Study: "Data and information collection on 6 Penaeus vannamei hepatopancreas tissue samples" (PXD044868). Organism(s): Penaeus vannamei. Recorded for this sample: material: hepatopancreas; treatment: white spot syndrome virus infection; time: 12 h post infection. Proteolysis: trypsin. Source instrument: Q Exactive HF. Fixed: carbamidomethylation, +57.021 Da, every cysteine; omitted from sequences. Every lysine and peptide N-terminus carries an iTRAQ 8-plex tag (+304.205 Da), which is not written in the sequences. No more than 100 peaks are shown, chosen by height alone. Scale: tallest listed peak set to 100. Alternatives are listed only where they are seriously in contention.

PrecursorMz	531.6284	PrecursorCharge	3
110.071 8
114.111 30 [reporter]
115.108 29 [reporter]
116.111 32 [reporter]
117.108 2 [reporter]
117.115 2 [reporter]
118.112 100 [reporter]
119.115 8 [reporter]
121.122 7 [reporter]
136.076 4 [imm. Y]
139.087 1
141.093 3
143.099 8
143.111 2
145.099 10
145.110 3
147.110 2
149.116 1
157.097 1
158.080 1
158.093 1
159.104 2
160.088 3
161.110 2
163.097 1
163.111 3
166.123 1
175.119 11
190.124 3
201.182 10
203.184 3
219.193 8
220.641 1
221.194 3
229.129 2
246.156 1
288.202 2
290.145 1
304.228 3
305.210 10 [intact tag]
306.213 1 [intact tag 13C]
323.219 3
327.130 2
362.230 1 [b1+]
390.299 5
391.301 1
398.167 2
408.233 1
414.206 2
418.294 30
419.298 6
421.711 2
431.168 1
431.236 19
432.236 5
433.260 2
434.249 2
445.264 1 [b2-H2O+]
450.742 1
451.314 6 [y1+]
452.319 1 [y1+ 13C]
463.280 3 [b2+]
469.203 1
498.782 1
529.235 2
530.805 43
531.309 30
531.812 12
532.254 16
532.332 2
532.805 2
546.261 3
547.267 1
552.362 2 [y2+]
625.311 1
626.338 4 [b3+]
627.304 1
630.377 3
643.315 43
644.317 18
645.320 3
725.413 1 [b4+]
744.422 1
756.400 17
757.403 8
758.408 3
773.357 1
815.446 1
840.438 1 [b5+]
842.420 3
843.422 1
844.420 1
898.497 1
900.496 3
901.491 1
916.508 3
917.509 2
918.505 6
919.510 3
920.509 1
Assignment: GTYVDSNTK
Match confidence: fairly confident, 90%
Modified residues: only the fixed ones; Elemental formula: C55[13C]14H113N17[15N]2O23; Monoisotopic mass: 1591.8667 Da; Mass error: -2.1 ppm; Share of listed intensity explained: 37%; Cleavages seen: 7 of 8; Neutral mass: 1591.863 Da